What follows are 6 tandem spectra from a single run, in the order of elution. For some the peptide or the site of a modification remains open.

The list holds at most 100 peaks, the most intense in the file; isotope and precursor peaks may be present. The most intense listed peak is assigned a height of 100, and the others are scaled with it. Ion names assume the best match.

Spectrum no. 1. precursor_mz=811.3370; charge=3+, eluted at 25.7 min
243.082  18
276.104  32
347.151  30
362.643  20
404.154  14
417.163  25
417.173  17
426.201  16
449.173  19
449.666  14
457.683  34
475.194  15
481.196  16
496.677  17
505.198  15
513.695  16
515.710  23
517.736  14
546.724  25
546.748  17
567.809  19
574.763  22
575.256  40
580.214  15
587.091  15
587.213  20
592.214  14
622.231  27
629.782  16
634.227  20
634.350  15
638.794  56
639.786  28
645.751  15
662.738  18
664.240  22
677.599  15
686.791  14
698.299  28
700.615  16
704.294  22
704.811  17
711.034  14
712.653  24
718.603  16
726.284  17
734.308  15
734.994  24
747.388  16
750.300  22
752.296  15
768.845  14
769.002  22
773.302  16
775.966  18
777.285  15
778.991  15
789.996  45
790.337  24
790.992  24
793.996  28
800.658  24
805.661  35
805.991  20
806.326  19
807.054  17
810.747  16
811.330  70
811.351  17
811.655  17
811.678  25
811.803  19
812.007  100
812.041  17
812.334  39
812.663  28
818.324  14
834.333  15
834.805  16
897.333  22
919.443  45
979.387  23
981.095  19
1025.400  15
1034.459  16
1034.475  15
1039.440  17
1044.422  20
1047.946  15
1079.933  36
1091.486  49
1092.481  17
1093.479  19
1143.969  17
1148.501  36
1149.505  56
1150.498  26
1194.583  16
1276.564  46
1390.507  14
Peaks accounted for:
y8: 747.388
y10: 919.443
y11: 1034.459
y11 2+: 517.736
y12: 1091.486
y13: 1148.501
y13 2+: 574.763
y14: 1276.564
y14 2+: 638.794
y15 2+: 704.294
y19 2+: 979.387
b2: 276.104
b4: 475.194
b6: 734.308
b7: 897.333
b8: 1025.400
y14-H2O 2+: 629.782
precursor-CH4SO 3+: 789.996
precursor-NH3 3+: 805.661
precursor 3+: 811.330
precursor-CH4SO 3+ 13C: 790.337
precursor-NH3 3+ 13C: 805.991
precursor-NH3 3+ 13C2: 806.326
y12 13C: 1092.481
y12 13C2: 1093.479
Putative peptide: M[+15.9949]QAQMQM[+31.9898]QMQGGDGDGGALGHHV
Est. probability: 0.65
Could also be: M[+15.9949]QAQM[+31.9898]QMQMQGGDGDGGALGHHV [0.20]
Protein's organism: Homo sapiens

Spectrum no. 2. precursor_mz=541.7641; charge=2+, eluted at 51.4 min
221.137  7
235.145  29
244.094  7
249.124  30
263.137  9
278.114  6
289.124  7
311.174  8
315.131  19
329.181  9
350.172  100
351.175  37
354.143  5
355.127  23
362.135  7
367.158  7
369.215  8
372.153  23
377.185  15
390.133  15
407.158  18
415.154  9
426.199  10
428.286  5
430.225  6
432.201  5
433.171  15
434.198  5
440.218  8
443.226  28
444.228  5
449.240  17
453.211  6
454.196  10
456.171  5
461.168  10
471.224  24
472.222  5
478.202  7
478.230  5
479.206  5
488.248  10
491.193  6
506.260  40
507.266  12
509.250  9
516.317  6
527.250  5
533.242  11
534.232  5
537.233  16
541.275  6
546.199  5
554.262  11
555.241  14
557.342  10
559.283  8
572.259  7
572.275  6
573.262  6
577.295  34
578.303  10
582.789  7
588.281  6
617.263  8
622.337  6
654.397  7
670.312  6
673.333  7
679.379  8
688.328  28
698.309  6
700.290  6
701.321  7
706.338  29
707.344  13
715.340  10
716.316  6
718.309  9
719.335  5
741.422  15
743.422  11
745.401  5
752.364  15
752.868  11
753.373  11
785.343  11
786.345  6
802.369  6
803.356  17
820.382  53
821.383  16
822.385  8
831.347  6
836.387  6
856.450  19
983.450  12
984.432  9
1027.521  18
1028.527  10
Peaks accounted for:
y2: 249.124
y3: 350.172
y4: 449.240
y5: 506.260
y6: 577.295
y7: 706.338
y8: 820.382
y9: 983.450
b2: 263.137
b3: 377.185
y5-H2O: 488.248
y6-H2O: 559.283
y7-H2O: 688.328
y8-H2O: 802.369
y8-NH3: 803.356
b6-NH3: 617.263
b7-H2O: 715.340
b7-NH3: 716.316
a2: 235.145
precursor-NH3 2+: 533.242
int NE: 244.094
int YN: 278.114
int NEA: 315.131
int AGVT: 329.181
int NEAG: 372.153
int YNE: 407.158
y3 13C: 351.175
y5 13C: 507.266
y6 13C: 578.303
y7 13C: 707.344
y8 13C: 821.383
y8 13C2: 822.385
Putative peptide: VYNEAGVTFT[-18.0106]
Est. probability: 0.45
Could also be: VYNEAGVT[-18.0106]FT [0.40]
Protein's organism: Homo sapiens

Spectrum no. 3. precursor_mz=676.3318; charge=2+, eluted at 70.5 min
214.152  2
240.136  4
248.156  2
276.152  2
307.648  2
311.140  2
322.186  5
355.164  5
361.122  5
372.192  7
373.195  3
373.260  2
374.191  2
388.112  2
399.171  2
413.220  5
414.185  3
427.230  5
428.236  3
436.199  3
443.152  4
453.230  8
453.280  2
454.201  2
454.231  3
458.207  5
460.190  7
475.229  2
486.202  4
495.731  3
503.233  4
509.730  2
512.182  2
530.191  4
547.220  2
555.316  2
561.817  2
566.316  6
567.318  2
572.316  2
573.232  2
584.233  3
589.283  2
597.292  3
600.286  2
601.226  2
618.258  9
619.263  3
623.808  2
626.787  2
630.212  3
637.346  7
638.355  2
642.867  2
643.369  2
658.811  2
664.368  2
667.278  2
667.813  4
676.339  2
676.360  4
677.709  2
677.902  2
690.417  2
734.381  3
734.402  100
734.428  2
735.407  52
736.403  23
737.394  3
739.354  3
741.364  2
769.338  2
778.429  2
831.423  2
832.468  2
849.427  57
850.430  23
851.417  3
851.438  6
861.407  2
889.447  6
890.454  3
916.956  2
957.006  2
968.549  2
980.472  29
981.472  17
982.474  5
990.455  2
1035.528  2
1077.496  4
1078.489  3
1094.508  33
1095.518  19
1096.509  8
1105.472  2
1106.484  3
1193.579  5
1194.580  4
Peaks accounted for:
y2: 322.186
y3: 453.230
y4: 566.316
y5: 637.346
y6: 734.402
y7: 849.427
y8: 980.472
y9: 1094.508
y10: 1193.579
y10 2+: 597.292
b4: 372.192
b5: 503.233
b6: 618.258
y3-NH3: 436.199
y7-H2O: 831.423
y9-NH3: 1077.496
b3-H2O: 240.136
b4-NH3: 355.164
b5-NH3: 486.202
b6-NH3: 601.226
precursor-NH3 2+: 667.813
int PALM: 413.220
b4 13C: 373.195
y3 13C: 454.231
y4 13C: 567.318
b6 13C: 619.263
y5 13C: 638.355
y6 13C: 735.407
y7 13C: 850.430
y7 13C2: 851.438
y8 13C: 981.472
y8 13C2: 982.474
y9 13C: 1095.518
y10 13C: 1194.580
Putative peptide: ASVNMDPALMFR
Est. probability: 0.99
Formula: C58H94N16O17S2 | Precursor mass error: +4.9 ppm | Protein's organism: Homo sapiens

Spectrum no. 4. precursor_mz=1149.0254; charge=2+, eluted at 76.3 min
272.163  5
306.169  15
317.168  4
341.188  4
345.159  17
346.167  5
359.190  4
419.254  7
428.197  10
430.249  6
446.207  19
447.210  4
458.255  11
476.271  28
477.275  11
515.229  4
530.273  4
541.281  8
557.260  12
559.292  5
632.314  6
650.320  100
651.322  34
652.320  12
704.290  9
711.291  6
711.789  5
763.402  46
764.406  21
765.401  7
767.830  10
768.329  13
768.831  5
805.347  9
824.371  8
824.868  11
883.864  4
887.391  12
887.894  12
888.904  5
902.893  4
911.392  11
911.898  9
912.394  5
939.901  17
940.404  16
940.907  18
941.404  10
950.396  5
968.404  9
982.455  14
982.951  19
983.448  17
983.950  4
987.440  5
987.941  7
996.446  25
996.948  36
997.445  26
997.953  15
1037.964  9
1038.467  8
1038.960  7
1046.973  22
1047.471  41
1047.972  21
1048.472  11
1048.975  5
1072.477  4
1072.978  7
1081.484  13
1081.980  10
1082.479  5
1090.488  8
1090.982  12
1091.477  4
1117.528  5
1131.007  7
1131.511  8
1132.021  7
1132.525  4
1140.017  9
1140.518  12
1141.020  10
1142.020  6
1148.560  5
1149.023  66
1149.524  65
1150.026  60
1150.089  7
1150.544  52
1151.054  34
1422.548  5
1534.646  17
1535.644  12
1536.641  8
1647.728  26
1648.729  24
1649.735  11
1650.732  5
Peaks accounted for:
y3: 306.169
y4: 419.254
y5: 476.271
y6: 650.320
y7: 763.402
b5: 557.260
b6: 704.290
b7: 805.347
b8: 968.404
b12 2+: 711.291
b13: 1534.646
b13 2+: 767.830
b14: 1647.728
b14 2+: 824.371
b15 2+: 911.392
b16 2+: 939.901
b17 2+: 996.446
b18 2+: 1046.973
b19 2+: 1090.488
y5-H2O: 458.255
y6-H2O: 632.314
y17-H2O 2+: 982.951
y18-NH3 2+: 1047.471
b8-H2O: 950.396
b15-NH3 2+: 902.893
b17-H2O 2+: 987.440
b17-NH3 2+: 987.941
b18-H2O 2+: 1037.964
b19-H2O 2+: 1081.484
a8: 940.404
precursor-H2O 2+: 1140.017
precursor 2+: 1149.023
int GIT: 272.163
int IC[+71.0371]G: 345.159
int C[+71.0371]GIT: 446.207
int C[+71.0371]GIT 13C: 447.210
y5 13C: 477.275
y6 13C: 651.322
y6 13C2: 652.320
b12 2+ 13C: 711.789
y7 13C: 764.406
b13 2+ 13C: 768.329
b13 2+ 13C2: 768.831
b14 2+ 13C: 824.868
b15 2+ 13C: 911.898
b15 2+ 13C2: 912.394
a8 13C: 941.404
y17-H2O 2+ 13C: 983.448
y17-H2O 2+ 13C2: 983.950
b17 2+ 13C: 996.948
b17 2+ 13C2: 997.445
b17 2+ 13C3: 997.953
b18-H2O 2+ 13C: 1038.467
b18-H2O 2+ 13C2: 1038.960
y18-NH3 2+ 13C: 1047.972
y18-NH3 2+ 13C2: 1048.472
y18-NH3 2+ 13C3: 1048.975
b19-H2O 2+ 13C: 1081.980
b19-H2O 2+ 13C2: 1082.479
b19 2+ 13C: 1090.982
b19 2+ 13C2: 1091.477
precursor-H2O 2+ 13C: 1140.518
precursor-H2O 2+ 13C2: 1141.020
precursor 2+ 13C: 1149.524
precursor 2+ 13C2: 1150.026
b13 13C: 1535.644
b13 13C2: 1536.641
b14 13C: 1648.729
b14 13C2: 1649.735
b14 13C3: 1650.732
Putative peptide: ADQELM[+15.9949]TYSHDNIIC[+71.0371]GITSV
Est. probability: 0.99
Formula: C96H153N25O36S2 | Precursor mass error: +0.5 ppm | Protein's organism: Homo sapiens

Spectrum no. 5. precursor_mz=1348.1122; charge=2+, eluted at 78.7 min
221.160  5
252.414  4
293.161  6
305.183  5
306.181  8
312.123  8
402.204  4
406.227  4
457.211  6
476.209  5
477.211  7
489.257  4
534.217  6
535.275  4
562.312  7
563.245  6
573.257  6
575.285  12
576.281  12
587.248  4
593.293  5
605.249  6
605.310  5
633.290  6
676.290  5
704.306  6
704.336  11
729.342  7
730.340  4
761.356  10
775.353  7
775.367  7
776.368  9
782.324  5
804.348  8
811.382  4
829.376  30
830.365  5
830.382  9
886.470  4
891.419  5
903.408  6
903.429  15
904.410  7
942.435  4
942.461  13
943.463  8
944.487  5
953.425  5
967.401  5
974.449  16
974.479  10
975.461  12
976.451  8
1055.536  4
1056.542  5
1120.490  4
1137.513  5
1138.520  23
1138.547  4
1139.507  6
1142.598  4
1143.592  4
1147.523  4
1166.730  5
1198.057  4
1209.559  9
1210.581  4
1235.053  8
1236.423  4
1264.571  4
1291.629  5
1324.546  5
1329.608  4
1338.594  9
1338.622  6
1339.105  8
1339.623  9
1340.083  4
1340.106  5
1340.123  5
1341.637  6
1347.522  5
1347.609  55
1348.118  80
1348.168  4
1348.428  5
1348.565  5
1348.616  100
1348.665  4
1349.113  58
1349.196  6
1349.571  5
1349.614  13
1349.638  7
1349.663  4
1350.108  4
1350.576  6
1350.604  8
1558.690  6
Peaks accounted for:
y3: 305.183
y4: 406.227
y5: 535.275
y7: 829.376
y8: 942.461
y9: 1055.536
y10: 1142.598
y14: 1558.690
b5: 575.285
b6: 704.336
b7: 775.367
b8: 903.429
b9: 974.449
b10: 1137.513
y7-H2O: 811.382
b10-NH3: 1120.490
precursor-NH3 2+: 1339.623
precursor 2+: 1348.118
int EFQE: 534.217
y7 13C: 830.382
y8 13C: 943.463
b9 13C: 975.461
y9 13C: 1056.542
y10 13C: 1143.592
precursor-NH3 2+ 13C: 1340.123
Putative peptide: AVEFQEAQAYADDN[+0.9840]SLLFM[+15.9949]ETSAK
Est. probability: 0.95
Formula: C117H175N27O44S | Precursor mass error: +3.4 ppm | Protein's organism: Homo sapiens

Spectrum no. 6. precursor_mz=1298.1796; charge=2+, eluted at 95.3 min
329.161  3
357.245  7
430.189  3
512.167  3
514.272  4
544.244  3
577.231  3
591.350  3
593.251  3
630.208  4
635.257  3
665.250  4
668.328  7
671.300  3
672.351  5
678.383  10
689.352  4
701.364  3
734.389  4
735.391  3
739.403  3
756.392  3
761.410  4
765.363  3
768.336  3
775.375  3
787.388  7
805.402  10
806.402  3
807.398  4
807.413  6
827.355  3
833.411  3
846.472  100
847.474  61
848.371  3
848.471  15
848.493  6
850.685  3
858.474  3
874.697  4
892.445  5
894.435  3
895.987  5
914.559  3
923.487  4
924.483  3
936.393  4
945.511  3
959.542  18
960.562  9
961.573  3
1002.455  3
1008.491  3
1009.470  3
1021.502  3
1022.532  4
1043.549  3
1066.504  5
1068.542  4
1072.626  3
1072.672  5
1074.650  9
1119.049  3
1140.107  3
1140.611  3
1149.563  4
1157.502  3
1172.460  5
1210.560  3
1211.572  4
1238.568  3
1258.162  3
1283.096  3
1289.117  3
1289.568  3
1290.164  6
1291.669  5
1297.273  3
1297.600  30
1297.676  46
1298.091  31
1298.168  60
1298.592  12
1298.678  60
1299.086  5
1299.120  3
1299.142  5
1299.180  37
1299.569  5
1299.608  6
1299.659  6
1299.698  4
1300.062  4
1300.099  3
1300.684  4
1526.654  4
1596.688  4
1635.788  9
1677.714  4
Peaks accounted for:
y3: 357.245
y5: 591.350
y6: 678.383
y8: 846.472
y9: 959.542
y10: 1072.626
y20 2+: 1140.107
b4: 430.189
b5: 593.251
b7: 805.402
b8: 892.445
b14: 1635.788
b7-H2O: 787.388
precursor 2+: 1297.676
b7 13C: 806.402
y8 13C: 847.474
y8 13C2: 848.471
y20 2+ 13C: 1140.611
precursor 2+ 13C: 1298.168
precursor 2+ 13C2: 1298.678
Putative peptide: ESVNYLVSQQNM[+15.9949]LLIPASFSPLK isolated at M+1
Est. probability: 0.60
Could also be: ESVNYLVSQQN[+0.9840]M[+15.9949]LLIPASFSPLK [0.20]

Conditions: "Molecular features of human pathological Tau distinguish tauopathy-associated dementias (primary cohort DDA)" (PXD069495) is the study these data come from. Species of origin: Homo sapiens. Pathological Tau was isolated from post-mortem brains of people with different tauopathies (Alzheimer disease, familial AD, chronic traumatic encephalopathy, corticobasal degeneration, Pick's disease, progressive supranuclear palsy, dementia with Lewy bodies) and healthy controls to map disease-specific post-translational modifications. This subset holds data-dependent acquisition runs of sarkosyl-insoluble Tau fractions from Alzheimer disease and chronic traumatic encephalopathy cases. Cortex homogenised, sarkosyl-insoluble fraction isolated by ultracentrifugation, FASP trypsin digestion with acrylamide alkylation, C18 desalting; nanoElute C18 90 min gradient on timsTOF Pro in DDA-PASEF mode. Sample conditions: material: cerebral cortex; clinical group: chronic traumatic encephalopathy; extract: sarkosyl-insoluble fraction. The peptides come from proteins digested with trypsin. The mass spectrometer used for acquisition was timsTOF Pro.